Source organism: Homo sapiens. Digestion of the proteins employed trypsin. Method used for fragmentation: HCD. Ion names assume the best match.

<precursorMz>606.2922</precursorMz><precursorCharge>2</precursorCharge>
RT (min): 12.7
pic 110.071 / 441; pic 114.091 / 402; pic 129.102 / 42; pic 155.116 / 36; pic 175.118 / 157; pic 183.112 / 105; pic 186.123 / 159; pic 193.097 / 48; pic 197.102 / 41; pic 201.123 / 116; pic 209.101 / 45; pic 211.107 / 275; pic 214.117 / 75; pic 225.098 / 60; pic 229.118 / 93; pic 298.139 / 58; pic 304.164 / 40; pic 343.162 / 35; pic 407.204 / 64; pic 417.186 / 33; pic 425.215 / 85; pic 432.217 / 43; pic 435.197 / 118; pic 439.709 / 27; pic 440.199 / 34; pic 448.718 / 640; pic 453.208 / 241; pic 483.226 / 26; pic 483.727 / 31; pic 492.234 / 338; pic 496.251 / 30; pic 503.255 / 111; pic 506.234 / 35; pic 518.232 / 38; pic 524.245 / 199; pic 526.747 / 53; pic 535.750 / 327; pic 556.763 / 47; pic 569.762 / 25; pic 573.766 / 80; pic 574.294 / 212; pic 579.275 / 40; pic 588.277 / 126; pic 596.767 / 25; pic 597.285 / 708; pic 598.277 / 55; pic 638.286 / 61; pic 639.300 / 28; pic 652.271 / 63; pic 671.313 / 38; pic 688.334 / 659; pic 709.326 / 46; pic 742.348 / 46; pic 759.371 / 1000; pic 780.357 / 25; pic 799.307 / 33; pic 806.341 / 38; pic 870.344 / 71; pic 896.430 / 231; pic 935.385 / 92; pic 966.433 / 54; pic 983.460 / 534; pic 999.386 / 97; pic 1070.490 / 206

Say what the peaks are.
110.071 imm. H, 114.091 a1, 175.118 y1, 197.102 int. SH-CO, 201.123 a2, 209.101 int. HA, 211.107 b2-H2O, 225.098 int. SH, 229.118 b2, 298.139 b3-H2O, 304.164 y2, 425.215 a4, 432.217 y3, 435.197 b4-H2O, 439.709 y8-H2O(2+), 448.718 y8(2+), 453.208 b4, 483.226 y9-H2O(2+), 483.727 y9-H2O(2+) M+1, 492.234 y9(2+), 496.251 a5, 503.255 y4, 506.234 b5-H2O, 524.245 b5, 526.747 y10-H2O(2+), 535.750 y10(2+), 574.294 y5, 597.285 p-H2O(2+), 638.286 b6, 671.313 y6-NH3, 688.334 y6, 709.326 b7, 742.348 y7-NH3, 759.371 y7, 780.357 b8, 896.430 y8, 966.433 y9-NH3, 983.460 y9, 1070.490 y10

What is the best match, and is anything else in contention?
  [Acetyl]-VSSHANAAQER [99%]

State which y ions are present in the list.
y1, y2, y3, y4, y5, y6, y7, y8, y9 and y10.

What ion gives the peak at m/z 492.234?
The m/z 492.234 peak is y9(2+), meaning the last 9 residues (SHANAAQER), charge 2+.

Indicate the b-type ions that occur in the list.
b2, b4, b5, b6, b7 and b8.

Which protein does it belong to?
Caveolae-associated protein 3 (CAVIN3, Q969G5), residues 88 to 98.